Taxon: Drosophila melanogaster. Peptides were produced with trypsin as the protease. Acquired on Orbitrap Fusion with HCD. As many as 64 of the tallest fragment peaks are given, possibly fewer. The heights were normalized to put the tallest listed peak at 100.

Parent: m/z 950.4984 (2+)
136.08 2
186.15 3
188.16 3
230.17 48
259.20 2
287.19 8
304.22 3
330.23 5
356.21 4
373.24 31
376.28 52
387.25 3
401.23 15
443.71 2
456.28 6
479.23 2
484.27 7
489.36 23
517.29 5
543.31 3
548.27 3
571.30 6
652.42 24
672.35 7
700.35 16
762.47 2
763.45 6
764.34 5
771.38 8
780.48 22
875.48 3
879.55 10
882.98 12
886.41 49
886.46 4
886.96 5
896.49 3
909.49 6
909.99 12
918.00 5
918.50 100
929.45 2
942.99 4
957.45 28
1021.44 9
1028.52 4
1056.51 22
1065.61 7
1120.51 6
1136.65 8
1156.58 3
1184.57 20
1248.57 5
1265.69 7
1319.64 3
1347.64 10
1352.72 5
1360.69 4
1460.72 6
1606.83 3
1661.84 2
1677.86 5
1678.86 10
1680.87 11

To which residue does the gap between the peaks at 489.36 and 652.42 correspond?
The gap equals 163.06 and corresponds to tyrosine (Y), which has a residue mass of 163.06.

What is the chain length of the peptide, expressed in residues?
The peptide has 13 residues.

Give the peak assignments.
  376.28 y1 +K[TMT6plex]
  489.36 y2 +I
  652.42 y3 +Y
  780.48 y4 +Q
  879.55 y5 +V
  1065.61 y7 +DA
  1136.65 y8 +A
  1265.69 y9 +E
  1352.72 y10 +S
  287.19 b1 +[TMT6plex]-G
  401.23 b2 +N
  548.27 b3 +M[Oxidation]
  764.34 b5 +SE
  1021.44 b8 +ADA
  1120.51 b9 +V
  1248.57 b10 +Q
  762.47 y4-H2O
  763.45 y4-NH3
  484.27 b3-CH4SO
  571.30 b4-CH4SO
  700.35 b5-CH4SO
  771.38 b6-CH4SO
  886.41 b7-CH4SO
  957.45 b8-CH4SO
  1056.51 b9-CH4SO
  1184.57 b10-CH4SO
  1347.64 b11-CH4SO
  1460.72 b12-CH4SO
  259.20 a1
  373.24 a2
  918.50 p-CH4SO^2
  136.08 immonium Y
  230.17 intact tag

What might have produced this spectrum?
[TMT6plex]-GNM[Oxidation]SEADAVQYIK[TMT6plex] [0.99]

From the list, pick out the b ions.
b1, b2, b3, b5, b8, b9 and b10.